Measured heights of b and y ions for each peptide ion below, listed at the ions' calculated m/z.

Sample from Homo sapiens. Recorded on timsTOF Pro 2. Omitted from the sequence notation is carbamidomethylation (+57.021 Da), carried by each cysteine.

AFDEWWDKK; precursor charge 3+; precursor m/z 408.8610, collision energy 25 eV
<peaks>
(390.235,100) [y3+]
(576.314,65) [y4+]
(577.269,83) [y8++]
(762.393,69) [y5+]
(891.436,53) [y6+]
</peaks>

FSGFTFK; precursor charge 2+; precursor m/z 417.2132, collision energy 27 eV
<peaks>
(294.181,32) [y2+]
(395.229,34) [y3+]
(439.198,33) [b4+]
(542.297,22) [y4+]
(599.319,96) [y5+]
(686.351,100) [y6+]
</peaks>

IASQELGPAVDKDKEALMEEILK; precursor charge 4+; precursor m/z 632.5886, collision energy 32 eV
<peaks>
(529.262,62) [b5+]
(631.366,83) [y5+]
(642.346,56) [b6+]
(699.367,100) [b7+]
(723.897,28) [y12++]
(781.411,70) [y13++]
(866.464,62) [y15++]
(867.457,74) [b9+]
(875.491,39) [y7+]
(914.990,84) [y16++]
(943.501,34) [y17++]
(946.528,49) [y8+]
(1000.043,71) [y18++]
(1064.564,44) [y19++]
(1078.033,52) [b20++]
(1203.665,16) [y10+]
</peaks>

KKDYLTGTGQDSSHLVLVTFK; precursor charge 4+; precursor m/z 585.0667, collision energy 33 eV
<peaks>
(294.181,52) [y2+]
(372.224,60) [b3+]
(375.213,87) [b6++]
(395.229,75) [y3+]
(403.724,100) [b7++]
(494.297,66) [y4+]
(522.316,64) [y9++]
(565.832,30) [y10++]
(607.381,64) [y5+]
(623.346,68) [y11++]
(648.372,34) [b5+]
(687.375,59) [y12++]
(706.450,42) [y6+]
(715.886,87) [y13++]
(749.419,31) [b6+]
(759.863,98) [b14++]
(766.409,66) [y14++]
(794.920,96) [y15++]
(806.441,56) [b7+]
(819.534,65) [y7+]
(845.444,47) [y16++]
(922.481,42) [b17++]
</peaks>

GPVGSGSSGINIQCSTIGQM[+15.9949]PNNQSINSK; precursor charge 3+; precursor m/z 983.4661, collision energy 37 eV
<peaks>
(348.188,45) [y3+]
(461.272,35) [y4+]
(501.254,100) [y9++]
(542.257,54) [b7+]
(548.304,75) [y5+]
(667.312,57) [y12++]
(723.854,94) [y13++]
(799.394,54) [b10+]
(897.909,71) [y16++]
(904.448,40) [y8+]
(913.437,59) [b11+]
(961.938,50) [y17++]
(1001.501,5) [y9+]
(1026.521,36) [b12+]
(1148.536,31) [y10+]
(1154.580,41) [b13+]
(1333.616,49) [y12+]
(1348.124,62) [y26++]
(1401.643,60) [b15+]
</peaks>

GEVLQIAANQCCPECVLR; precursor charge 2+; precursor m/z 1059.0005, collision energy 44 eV
<peaks>
(387.271,54) [y3+]
(399.224,69) [b4+]
(527.282,100) [b5+]
(547.302,54) [y4+]
(640.366,64) [b6+]
(711.404,56) [b7+]
(773.397,66) [y6+]
(782.441,72) [b8+]
(933.428,77) [y7+]
(1024.542,71) [b10+]
(1221.517,48) [y9+]
(1335.560,73) [y10+]
</peaks>

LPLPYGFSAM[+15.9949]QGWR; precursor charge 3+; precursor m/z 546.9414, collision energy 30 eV
<peaks>
(347.160,30) [y5++]
(418.220,50) [y3+]
(421.281,60) [b4+]
(546.278,88) [y4+]
(584.344,48) [b5+]
(641.366,62) [b6+]
(658.298,85) [y11++]
(693.314,100) [y5+]
(764.351,40) [y6+]
(788.434,72) [b7+]
(875.466,38) [b8+]
(946.503,44) [b9+]
(1055.473,5) [y9+]
</peaks>

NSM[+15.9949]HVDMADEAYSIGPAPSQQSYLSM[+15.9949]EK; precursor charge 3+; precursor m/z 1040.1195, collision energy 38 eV
<peaks>
(423.191,21) [y3+]
(510.223,21) [y4+]
(585.245,51) [b5+]
(609.232,55) [b11++]
(623.307,41) [y5+]
(657.306,100) [y11++]
(690.763,54) [b12++]
(734.279,45) [b13++]
(741.351,98) [y13++]
(769.861,64) [y14++]
(786.370,38) [y6+]
(790.821,53) [b14++]
(819.332,55) [b15++]
(826.403,43) [y15++]
(869.919,46) [y16++]
(873.402,49) [y7+]
(902.349,27) [b8+]
(903.377,54) [b17++]
(995.419,46) [b19++]
(1001.461,41) [y8+]
(1059.449,32) [b20++]
(1123.478,71) [b21++]
(1129.519,9) [y9+]
(1146.419,43) [b10+]
(1166.994,64) [b22++]
(1216.551,20) [y10+]
(1217.456,16) [b11+]
(1267.557,35) [y23++]
(1313.604,36) [y11+]
(1481.694,48) [y13+]
(1486.623,33) [b27++]
(1538.716,36) [y14+]
(1580.636,29) [b14+]
(1637.657,19) [b15+]
(1651.800,4) [y15+]
</peaks>

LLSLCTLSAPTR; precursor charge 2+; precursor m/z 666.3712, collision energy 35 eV
<peaks>
(276.167,63) [y2+]
(314.207,40) [b3+]
(373.219,57) [y3+]
(427.292,29) [b4+]
(444.257,42) [y4+]
(531.289,56) [y5+]
(587.322,68) [b5+]
(644.373,100) [y6+]
(688.370,35) [b6+]
(745.420,93) [y7+]
(801.454,53) [b7+]
(888.486,26) [b8+]
(905.451,69) [y8+]
(959.523,36) [b9+]
(1018.535,38) [y9+]
(1105.567,67) [y10+]
(1218.651,19) [y11+]
</peaks>